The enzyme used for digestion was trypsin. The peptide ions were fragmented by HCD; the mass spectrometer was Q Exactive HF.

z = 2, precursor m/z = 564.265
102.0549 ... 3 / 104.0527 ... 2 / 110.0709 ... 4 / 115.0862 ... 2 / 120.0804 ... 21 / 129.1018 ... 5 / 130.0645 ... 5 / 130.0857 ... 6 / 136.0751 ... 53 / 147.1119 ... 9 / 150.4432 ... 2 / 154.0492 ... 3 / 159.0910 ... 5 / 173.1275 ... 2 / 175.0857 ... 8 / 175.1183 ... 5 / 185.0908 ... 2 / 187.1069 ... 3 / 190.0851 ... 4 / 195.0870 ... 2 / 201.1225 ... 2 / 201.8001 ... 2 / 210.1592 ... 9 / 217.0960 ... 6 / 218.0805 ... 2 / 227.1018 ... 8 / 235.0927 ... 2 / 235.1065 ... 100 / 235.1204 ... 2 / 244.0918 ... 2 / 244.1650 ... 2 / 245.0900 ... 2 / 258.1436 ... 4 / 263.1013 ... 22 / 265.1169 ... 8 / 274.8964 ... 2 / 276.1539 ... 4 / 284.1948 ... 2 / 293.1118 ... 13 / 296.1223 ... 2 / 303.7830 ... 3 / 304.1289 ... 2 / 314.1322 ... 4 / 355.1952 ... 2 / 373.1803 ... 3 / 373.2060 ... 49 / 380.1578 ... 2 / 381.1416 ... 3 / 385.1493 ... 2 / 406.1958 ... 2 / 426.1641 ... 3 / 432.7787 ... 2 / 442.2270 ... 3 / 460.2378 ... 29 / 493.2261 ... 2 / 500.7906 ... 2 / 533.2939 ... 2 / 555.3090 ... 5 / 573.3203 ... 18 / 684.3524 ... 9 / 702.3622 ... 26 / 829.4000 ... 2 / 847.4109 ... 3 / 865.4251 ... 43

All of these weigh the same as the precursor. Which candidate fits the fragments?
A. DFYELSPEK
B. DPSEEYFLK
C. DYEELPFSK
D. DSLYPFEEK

Option A, DFYELSPEK. Matched fragment ions of the b and y series: 9 for A, 1 for B, 1 for C and 2 for D.

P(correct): 99%
Ions assigned:
147.1119,y1
276.1539,y2
373.2060,y3
460.2378,y4
573.3203,y5
702.3622,y6
865.4251,y7
263.1013,b2
426.1641,b3
129.1018,y1-H2O
130.0857,y1-NH3
258.1436,y2-H2O
355.1952,y3-H2O
442.2270,y4-H2O
555.3090,y5-H2O
684.3524,y6-H2O
847.4109,y7-H2O
245.0900,b2-H2O
235.1065,a2
173.1275,internal LS-CO
185.0908,internal SP
201.1225,internal LS
227.1018,internal PE
265.1169,internal YE-CO
293.1118,internal YE
296.1223,internal SPE-H2O
314.1322,internal SPE
406.1958,internal YEL
493.2261,internal YELS
102.0549,E immonium
120.0804,F immonium
136.0751,Y immonium